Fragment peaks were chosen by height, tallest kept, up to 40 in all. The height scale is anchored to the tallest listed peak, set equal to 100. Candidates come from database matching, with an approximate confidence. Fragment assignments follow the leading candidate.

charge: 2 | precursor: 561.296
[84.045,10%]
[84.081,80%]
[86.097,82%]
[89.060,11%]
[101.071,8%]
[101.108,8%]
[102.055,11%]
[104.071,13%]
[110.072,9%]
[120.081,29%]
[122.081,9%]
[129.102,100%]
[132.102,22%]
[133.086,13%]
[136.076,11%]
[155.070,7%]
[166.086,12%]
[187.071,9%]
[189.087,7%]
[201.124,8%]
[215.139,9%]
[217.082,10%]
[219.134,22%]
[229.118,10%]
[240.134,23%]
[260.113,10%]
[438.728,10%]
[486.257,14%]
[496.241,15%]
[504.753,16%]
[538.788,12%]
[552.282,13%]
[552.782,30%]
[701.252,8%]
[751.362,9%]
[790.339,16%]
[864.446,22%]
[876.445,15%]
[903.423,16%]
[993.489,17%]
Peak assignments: 84.045: imm E-H2O, 84.081: imm K-NH3, 86.097: imm L/I, 101.108: a1, 102.055: imm E, 120.081: imm F, 132.102: y1, 229.118: y2-NH3, 240.134: b2-H2O, 438.728: b7++, 486.257: b4, 552.782: parent-NH3++, 751.362: y6, 864.446: y7, 876.445: b7, 993.489: y8
Peptide call: KELDKFDNL - 99%
Elemental formula: C50H80N12O17; Theoretical neutral mass: 1120.5764 Da; Share of listed intensity explained: 52%; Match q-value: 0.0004; Taxon: Homo sapiens; Order not fixed by the main ion series: K5-D7

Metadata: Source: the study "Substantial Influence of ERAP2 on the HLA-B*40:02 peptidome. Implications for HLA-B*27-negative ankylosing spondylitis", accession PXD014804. The sample was obtained from Homo sapiens. Sample conditions: strain: HMy2.C1R transfected with HLA-B*40:02; material: B lymphoblastoid cells; extract: HLA class I-bound peptides (W6/32 immunoaffinity, acid elution). Peptides analyzed as is, no protease digest. Precursors were fragmented using HCD; instrument: Q Exactive.